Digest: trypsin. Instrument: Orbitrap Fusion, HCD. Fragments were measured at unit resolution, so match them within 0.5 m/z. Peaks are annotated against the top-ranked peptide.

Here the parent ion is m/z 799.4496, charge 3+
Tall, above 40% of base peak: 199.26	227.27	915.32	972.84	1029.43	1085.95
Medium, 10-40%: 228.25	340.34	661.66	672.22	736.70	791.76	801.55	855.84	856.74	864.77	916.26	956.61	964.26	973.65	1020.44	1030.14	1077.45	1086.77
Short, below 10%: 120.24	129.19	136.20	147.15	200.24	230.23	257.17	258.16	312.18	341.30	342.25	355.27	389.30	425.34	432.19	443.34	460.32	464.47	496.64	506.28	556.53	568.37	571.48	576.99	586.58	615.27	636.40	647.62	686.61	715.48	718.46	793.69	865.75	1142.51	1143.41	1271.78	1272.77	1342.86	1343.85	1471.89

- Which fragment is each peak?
  y17^2 972.84
y18^2 1029.43
b2 227.27
y19^2 1085.95
a2 199.26
y16^2 915.32
b3 340.34
y15^2 864.77
y13^2 736.70
y18-H2O^2 or y18-NH3^2 1020.44
y12^2 672.22
y14-H2O^2 or y14-NH3^2 791.76
y1-H2O 129.19
y11 1271.78
y4 460.32
y12 1342.86
y3 389.30
y20^2 1142.51
y15^3 576.99
y2-NH3 258.16
y11 isotope 1272.77
prec-H2O^3 793.69
y18^3 686.61
y11^2 636.40
y12 isotope 1343.85
a4 425.34
y4-NH3 443.34
y2-H2O 257.17
y1 147.15
b5 568.37
y13 1471.89
a3 312.18

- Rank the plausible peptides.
  LLLLDTQQEAGMLLRQLANQK
Probability: 99%

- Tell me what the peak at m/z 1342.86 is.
  That peak, m/z 1342.86, is y12: the last 12 residues (AGMLLRQLANQK), charge 1+.

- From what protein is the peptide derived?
  Pre-rRNA-processing protein TSR1 homolog (TSR1, Q2NL82), residues 220 to 240.

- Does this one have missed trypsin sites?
  Missed sites: 1, after R15.